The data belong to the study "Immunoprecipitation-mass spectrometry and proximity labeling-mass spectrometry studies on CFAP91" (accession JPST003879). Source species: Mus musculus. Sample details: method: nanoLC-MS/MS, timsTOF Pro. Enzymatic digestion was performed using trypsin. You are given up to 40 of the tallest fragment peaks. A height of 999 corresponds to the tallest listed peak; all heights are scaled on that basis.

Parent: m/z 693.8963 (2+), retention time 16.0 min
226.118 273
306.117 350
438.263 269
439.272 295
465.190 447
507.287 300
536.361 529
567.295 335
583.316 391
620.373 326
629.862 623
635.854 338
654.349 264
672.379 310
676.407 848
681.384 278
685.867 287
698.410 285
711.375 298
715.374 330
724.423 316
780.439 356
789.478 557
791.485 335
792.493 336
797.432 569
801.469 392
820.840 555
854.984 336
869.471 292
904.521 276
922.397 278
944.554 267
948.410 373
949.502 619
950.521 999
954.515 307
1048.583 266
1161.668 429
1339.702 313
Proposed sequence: (cam)-APLVC(cam)LPVFVSK
How sure: tentative
Annotation: 676.407: y6 | 789.478: y7 | 949.502: y8 | 1048.583: y9 | 1161.668: y10 | 629.862: y11^2 | 226.118: b2 | 438.263: b4 | 711.375: b6